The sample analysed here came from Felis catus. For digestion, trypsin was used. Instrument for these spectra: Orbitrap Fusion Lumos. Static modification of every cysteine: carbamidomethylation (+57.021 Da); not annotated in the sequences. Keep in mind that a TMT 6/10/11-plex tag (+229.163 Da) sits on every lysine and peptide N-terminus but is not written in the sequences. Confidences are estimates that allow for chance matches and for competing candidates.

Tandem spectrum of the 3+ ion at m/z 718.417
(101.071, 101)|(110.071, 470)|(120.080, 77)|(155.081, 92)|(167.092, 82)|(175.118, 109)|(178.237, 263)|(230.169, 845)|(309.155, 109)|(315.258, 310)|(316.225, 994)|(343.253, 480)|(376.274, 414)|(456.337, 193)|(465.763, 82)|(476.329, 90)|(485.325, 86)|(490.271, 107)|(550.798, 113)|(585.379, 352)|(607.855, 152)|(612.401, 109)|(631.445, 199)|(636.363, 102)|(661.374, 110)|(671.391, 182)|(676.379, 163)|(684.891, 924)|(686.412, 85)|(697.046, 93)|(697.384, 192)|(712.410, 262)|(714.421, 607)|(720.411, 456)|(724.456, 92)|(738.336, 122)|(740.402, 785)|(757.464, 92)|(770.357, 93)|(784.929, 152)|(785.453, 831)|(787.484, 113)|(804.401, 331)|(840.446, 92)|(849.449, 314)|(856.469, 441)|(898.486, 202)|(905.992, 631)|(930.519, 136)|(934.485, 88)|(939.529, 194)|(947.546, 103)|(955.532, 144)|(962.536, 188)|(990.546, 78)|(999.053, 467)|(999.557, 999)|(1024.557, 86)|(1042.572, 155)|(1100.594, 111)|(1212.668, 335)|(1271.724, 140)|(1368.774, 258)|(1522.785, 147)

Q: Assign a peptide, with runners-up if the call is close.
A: {"IIEEAPGPGINSDVRK": "secure"}

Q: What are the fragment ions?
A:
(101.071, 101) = none|(110.071, 470) = none|(120.080, 77) = none|(155.081, 92) = int(PG)|(167.092, 82) = none|(175.118, 109) = none|(178.237, 263) = none|(230.169, 845) = cleaved tag|(309.155, 109) = int(PGPG)|(315.258, 310) = a1|(316.225, 994) = y3++|(343.253, 480) = b1|(376.274, 414) = y1|(456.337, 193) = b2|(465.763, 82) = y6-NH3++|(476.329, 90) = none|(485.325, 86) = none|(490.271, 107) = none|(550.798, 113) = none|(585.379, 352) = b3|(607.855, 152) = y9++|(612.401, 109) = none|(631.445, 199) = y3|(636.363, 102) = y10++|(661.374, 110) = none|(671.391, 182) = none|(676.379, 163) = y11-NH3++|(684.891, 924) = y11++|(686.412, 85) = none|(697.046, 93) = none|(697.384, 192) = none|(712.410, 262) = precursor-H2O+++|(714.421, 607) = b4|(720.411, 456) = y12++|(724.456, 92) = none|(738.336, 122) = none|(740.402, 785) = none|(757.464, 92) = a5|(770.357, 93) = none|(784.929, 152) = y13++|(785.453, 831) = b5|(787.484, 113) = none|(804.401, 331) = none|(840.446, 92) = y14-H2O++|(849.449, 314) = y14++|(856.469, 441) = none|(898.486, 202) = none|(905.992, 631) = y15++|(930.519, 136) = y6-NH3|(934.485, 88) = none|(939.529, 194) = b7|(947.546, 103) = y6|(955.532, 144) = none|(962.536, 188) = none|(990.546, 78) = none|(999.053, 467) = none|(999.557, 999) = none|(1024.557, 86) = none|(1042.572, 155) = none|(1100.594, 111) = none|(1212.668, 335) = none|(1271.724, 140) = y10|(1368.774, 258) = y11|(1522.785, 147) = b13

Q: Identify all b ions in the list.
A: b1, b2, b3, b4, b5, b7 and b13.

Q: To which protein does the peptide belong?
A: Methylcrotonoyl-CoA carboxylase 1 (MCCC1, A0ABI7YYC7), residues 285 to 300.

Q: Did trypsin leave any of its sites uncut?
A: 1: after R15.

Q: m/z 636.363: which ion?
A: m/z 636.363 is y10++: the last 10 residues (GPGINSDVRK), charge 2+.